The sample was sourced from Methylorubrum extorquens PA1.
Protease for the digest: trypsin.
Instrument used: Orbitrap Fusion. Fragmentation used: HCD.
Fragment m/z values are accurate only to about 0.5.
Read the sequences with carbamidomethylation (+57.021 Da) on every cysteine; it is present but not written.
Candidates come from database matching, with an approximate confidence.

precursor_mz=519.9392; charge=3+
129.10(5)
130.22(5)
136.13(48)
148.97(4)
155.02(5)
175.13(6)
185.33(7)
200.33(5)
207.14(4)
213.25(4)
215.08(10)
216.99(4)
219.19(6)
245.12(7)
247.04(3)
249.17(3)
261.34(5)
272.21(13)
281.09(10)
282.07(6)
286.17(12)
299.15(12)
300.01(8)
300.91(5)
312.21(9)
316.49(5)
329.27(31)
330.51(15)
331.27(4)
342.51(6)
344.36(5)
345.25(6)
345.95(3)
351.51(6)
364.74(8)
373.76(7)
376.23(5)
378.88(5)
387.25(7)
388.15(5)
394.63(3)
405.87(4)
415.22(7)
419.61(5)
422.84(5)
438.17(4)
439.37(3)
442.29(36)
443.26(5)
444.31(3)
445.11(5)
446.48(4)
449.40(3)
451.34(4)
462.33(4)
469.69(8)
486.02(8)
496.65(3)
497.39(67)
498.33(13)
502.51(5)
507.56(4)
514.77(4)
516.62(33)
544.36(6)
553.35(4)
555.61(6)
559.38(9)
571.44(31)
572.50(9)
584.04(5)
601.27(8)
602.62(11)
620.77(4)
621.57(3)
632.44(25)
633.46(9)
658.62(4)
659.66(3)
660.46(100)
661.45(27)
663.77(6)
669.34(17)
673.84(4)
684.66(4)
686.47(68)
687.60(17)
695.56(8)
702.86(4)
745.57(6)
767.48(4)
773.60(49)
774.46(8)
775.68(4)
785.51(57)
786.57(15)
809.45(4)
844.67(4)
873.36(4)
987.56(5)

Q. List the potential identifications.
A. REPNYLVDEIGPR (prob. 0.99)

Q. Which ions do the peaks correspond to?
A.
imm(Y)	136.13
y1	175.13
y2	272.21
b2	286.17
y3-NH3	312.21
y3	329.27
y4	442.29
y4 M+1	443.26
b4	497.39
b4 M+1	498.33
y5	571.44
y5 M+1	572.50
a5	632.44
b5	660.46
b5 M+1	661.45
y6	686.47
y6 M+1	687.60
b6	773.60
b6 M+1	774.46
y7	785.51
y7 M+1	786.57
b8	987.56